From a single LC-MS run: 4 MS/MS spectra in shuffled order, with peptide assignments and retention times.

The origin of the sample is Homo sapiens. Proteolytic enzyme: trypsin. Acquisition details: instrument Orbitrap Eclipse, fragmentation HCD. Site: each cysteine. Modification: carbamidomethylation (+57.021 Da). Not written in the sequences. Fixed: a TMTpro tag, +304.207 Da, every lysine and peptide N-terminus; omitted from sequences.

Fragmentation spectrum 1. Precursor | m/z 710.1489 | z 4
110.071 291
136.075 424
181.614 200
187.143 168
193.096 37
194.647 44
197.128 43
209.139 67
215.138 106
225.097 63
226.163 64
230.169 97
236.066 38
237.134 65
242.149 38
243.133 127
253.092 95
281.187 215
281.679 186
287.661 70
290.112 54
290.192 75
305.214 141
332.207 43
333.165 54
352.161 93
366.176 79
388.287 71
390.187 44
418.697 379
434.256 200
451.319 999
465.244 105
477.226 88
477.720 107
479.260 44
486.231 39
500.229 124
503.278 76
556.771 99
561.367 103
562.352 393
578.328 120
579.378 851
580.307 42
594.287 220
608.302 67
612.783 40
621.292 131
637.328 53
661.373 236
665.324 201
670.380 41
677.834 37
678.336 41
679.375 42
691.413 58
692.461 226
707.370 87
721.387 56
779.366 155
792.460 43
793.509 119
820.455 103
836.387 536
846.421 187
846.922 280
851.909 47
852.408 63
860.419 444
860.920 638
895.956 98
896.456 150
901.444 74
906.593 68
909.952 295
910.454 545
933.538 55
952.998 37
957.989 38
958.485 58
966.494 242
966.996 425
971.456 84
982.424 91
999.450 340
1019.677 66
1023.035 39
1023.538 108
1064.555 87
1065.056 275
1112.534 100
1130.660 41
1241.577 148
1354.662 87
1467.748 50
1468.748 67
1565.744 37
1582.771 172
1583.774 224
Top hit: ECANGYLELLDHVLLTLQK [99%]
Explained peaks:
- imm H, 110.071
- imm Y, 136.075
- LT-28 internal, 187.143
- LT-18 internal, 197.128
- HV-28 internal, 209.139
- LT internal, 215.138
- DH-28 internal, 225.097
- y1(2+), 226.163
- HV internal, 237.134
- LQ internal, 242.149
- LE internal, 243.133
- DH internal, 253.092
- y2-17(2+), 281.679
- y2(2+), 290.192
- cleaved tag, 305.214
- DHV internal, 352.161
- LDH internal, 366.176
- b1, 434.256
- y1, 451.319
- LDHV internal, 465.244
- LLDH internal, 479.260
- y2-18, 561.367
- y2-17, 562.352
- y2, 579.378
- b2, 594.287
- a3, 637.328
- b3, 665.324
- y3, 692.461
- b4, 779.366
- y4, 793.509
- b5, 836.387
- b12-17(2+), 851.909
- b12-17(2+) iso1, 852.408
- b12(2+), 860.419
- b12(2+) iso1, 860.920
- b13-17(2+), 901.444
- y5, 906.593
- b13(2+), 909.952
- b13(2+) iso1, 910.454
- b14-17(2+), 957.989
- b14-17(2+) iso1, 958.485
- b14(2+), 966.494
- b14(2+) iso1, 966.996
- a6, 971.456
- b6-17, 982.424
- b6, 999.450
- y6, 1019.677
- b15(2+), 1023.035
- b16-18(2+), 1064.555
- b16-17(2+), 1065.056
- b7, 1112.534
- b8, 1241.577
- b9, 1354.662
- b10, 1467.748
- b10 iso1, 1468.748
- b11-17, 1565.744
- b11, 1582.771
- b11 iso1, 1583.774
Retention time: 144.1 min

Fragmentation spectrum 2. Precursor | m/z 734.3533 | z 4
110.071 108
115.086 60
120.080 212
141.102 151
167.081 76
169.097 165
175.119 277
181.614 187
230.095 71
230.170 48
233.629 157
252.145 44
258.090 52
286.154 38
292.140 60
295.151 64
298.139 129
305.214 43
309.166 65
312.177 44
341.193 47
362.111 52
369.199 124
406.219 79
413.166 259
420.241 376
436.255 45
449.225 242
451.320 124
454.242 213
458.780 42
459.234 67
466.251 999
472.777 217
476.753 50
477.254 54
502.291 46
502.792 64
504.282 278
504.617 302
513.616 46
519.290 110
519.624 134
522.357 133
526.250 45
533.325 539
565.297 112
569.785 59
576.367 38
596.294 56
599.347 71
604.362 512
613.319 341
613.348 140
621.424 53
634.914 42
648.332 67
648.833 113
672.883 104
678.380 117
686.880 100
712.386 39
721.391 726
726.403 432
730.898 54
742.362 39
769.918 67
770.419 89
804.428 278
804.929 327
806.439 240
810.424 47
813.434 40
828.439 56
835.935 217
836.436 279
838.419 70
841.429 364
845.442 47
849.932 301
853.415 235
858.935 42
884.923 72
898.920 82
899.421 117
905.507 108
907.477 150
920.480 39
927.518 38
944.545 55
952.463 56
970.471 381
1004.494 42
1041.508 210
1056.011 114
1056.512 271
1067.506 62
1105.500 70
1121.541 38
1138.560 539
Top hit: DLAPSRPPSFS[+79.9663]PCPAEDLFPGHR [98%]
Explained peaks:
- imm H, 110.071
- imm F, 120.080
- AP-28 internal, 141.102
- AP internal, 169.097
- y1, 175.119
- PC-28 internal, 230.095
- y4(2+), 233.629
- PC internal, 258.090
- PGH internal, 292.140
- y2-17, 295.151
- PAE internal, 298.139
- cleaved tag, 305.214
- y2, 312.177
- PSR internal, 341.193
- y3, 369.199
- PAED internal, 413.166
- b1, 420.241
- y4-17, 449.225
- y4, 466.251
- b6(2+), 472.777
- PAEDL internal, 526.250
- b2, 533.325
- y10(2+), 569.785
- a3, 576.367
- y5-17, 596.294
- b3, 604.362
- y5, 613.319
- b9(2+), 613.348
- b10(2+), 686.880
- b11-98(2+), 721.391
- y6, 726.403
- b12-98(2+), 769.918
- b12-98(2+) iso1, 770.419
- y7, 841.429
- b13-98(2+), 849.932
- b13(2+), 898.920
- b13(2+) iso1, 899.421
- b6-17, 927.518
- b6, 944.545
- y8-18, 952.463
- y8, 970.471
- y9, 1041.508
- b17-98(2+), 1056.011
- b17-98(2+) iso1, 1056.512
- y10-17, 1121.541
- y10, 1138.560
Retention time: 76.8 min

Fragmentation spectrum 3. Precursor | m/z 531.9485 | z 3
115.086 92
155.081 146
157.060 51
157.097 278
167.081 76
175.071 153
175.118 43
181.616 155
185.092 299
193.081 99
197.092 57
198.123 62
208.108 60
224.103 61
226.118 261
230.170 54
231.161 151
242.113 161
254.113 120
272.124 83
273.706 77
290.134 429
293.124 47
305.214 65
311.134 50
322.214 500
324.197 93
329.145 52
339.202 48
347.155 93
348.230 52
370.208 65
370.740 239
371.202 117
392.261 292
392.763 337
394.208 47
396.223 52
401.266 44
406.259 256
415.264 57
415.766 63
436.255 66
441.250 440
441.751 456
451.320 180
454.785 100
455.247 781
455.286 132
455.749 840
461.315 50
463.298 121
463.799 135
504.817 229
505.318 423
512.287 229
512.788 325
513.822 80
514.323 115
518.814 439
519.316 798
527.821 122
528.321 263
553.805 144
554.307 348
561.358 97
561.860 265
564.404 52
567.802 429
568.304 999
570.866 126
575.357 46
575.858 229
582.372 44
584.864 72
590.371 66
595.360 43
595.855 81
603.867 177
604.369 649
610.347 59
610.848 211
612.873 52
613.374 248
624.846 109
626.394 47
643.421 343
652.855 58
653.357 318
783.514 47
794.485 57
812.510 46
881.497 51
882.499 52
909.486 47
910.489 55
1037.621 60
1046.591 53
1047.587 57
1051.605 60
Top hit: RLS[+79.9663]PAPQLGPSS [99%]
Explained peaks:
- y2-18, 175.071
- y2, 193.081
- GPS-18 internal, 224.103
- b1(2+), 231.161
- GPS internal, 242.113
- y3-18, 272.124
- y3, 290.134
- cleaved tag, 305.214
- b3-98(2+), 322.214
- y4-18, 329.145
- PQL internal, 339.202
- y4, 347.155
- b4-98(2+), 370.740
- b3(2+), 371.202
- PAPQ internal, 394.208
- PQLG internal, 396.223
- b5-98(2+), 406.259
- b6-98(2+), 454.785
- b5(2+), 455.247
- b5(2+) iso1, 455.749
- b1, 461.315
- b7-98(2+), 518.814
- b7(2+), 567.802
- b8-98(2+), 575.357
- b9-98(2+), 603.867
- b3-98, 643.421
- b9(2+), 652.855
- a5, 881.497
- a5 iso1, 882.499
- b5, 909.486
Retention time: 36.2 min

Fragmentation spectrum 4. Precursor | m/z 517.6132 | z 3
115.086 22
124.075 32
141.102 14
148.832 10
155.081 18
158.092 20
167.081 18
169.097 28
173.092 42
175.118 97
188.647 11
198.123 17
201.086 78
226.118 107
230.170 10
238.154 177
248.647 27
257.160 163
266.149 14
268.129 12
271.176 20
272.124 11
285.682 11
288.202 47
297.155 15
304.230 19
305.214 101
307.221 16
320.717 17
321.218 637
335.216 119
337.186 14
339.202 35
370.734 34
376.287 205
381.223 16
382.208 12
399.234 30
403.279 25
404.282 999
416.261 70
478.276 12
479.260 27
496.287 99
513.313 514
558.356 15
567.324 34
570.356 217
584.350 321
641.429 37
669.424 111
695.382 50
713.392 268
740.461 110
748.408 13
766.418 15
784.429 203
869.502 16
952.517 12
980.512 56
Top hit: VPS[+79.9663]VAEAPQLR [99%]
Explained peaks:
- AP-28 internal, 141.102
- y1-17, 158.092
- AP internal, 169.097
- AE-28 internal, 173.092
- y1, 175.118
- PQ-28 internal, 198.123
- AE internal, 201.086
- PQ internal, 226.118
- y4-17(2+), 248.647
- y4(2+), 257.160
- y2-17, 271.176
- AEA internal, 272.124
- y2, 288.202
- APQ internal, 297.155
- cleaved tag, 305.214
- PQL internal, 339.202
- a1, 376.287
- y3-17, 399.234
- b1, 404.282
- y3, 416.261
- y4-17, 496.287
- y4, 513.313
- y5-17, 567.324
- b3-98, 570.356
- y5, 584.350
- b4-98, 669.424
- y6-18, 695.382
- y6, 713.392
- b5-98, 740.461
- y7-18, 766.418
- y7, 784.429
- b6-98, 869.502
- y9-98, 952.517
Retention time: 50.8 min